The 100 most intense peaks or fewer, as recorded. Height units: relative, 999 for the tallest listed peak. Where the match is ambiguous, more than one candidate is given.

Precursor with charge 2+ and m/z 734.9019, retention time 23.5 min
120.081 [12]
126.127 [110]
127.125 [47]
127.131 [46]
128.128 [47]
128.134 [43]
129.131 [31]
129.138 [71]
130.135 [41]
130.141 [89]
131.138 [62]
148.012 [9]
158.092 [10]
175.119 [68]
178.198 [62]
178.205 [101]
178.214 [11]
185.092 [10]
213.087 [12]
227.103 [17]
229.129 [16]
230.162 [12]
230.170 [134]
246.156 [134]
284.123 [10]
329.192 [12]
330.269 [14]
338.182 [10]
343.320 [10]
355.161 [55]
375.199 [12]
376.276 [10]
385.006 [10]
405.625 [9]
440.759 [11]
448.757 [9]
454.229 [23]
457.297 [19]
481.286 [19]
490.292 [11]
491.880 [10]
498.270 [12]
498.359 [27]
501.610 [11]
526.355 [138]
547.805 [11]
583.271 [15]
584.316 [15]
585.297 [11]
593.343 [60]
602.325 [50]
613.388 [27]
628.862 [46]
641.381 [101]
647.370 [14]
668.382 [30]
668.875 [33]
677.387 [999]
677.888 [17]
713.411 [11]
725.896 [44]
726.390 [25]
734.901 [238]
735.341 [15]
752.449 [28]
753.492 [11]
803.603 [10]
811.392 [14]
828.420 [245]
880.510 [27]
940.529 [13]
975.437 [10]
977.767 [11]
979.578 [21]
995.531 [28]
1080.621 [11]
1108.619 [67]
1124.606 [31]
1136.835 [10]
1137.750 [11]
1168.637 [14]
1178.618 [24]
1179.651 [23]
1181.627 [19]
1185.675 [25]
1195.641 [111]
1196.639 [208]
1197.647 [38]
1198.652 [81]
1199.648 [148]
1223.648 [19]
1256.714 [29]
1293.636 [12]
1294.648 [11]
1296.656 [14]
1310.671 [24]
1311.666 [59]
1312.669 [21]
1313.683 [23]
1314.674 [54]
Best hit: DPAK(tmt)PEQVEAR (99%)
Modified residues: a TMT 6/10/11-plex tag on K4
Calculated mass: 1467.7884 Da
Error: +0.5 ppm
Explained intensity: 68%
Bonds covered: 9 of 10
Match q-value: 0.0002
Source protein: Perilipin-3 (Plin3, Q9DBG5)
Observed mass: 1467.789 Da
Residues the ladder does not order: P5-E6
Peaks accounted for: 175.119 -> y_1+, 246.156 -> y_2+, 375.199 -> y_3+, 602.325 -> y_5+, 828.420 -> y_7+, 1185.675 -> y_8+, 593.343 -> y_8++, 1256.714 -> y_9+, 628.862 -> y_9++, 677.387 -> y_10++, 213.087 -> b_2+, 284.123 -> b_3+, 641.381 -> b_4+, 995.531 -> b_7+, 498.270 -> b_7++, 547.805 -> b_8++, 1223.648 -> b_9+, 158.092 -> y_1-NH3+, 229.129 -> y_2-NH3+, 584.316 -> y_5-H2O+, 585.297 -> y_5-NH3+, 811.392 -> y_7-NH3+, 668.382 -> y_10-H2O++, 668.875 -> y_10-NH3++, 185.092 -> a_2+, 613.388 -> a_4+, 725.896 -> precursor-H2O++, 734.901 -> precursor++, 227.103 -> int. PE, 355.161 -> int. PEQ, 454.229 -> int. PEQV, 526.355 -> int. PAK(tmt), 583.271 -> int. PEQVE, 752.449 -> int. PAK(tmt)PE, 880.510 -> int. PAK(tmt)PEQ, 230.170 -> cleaved tag, 126.127 -> reporter, 127.125 -> reporter, 127.131 -> reporter, 128.128 -> reporter, 128.134 -> reporter, 129.131 -> reporter, 129.138 -> reporter, 130.135 -> reporter, 130.141 -> reporter, 131.138 -> reporter, 677.888 -> y_10++ isotope

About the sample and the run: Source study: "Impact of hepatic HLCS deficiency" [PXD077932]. The sample derives from Mus musculus. Peptides were generated by digestion with trypsin. Spectra from Orbitrap Fusion Lumos, fragmentation method HCD.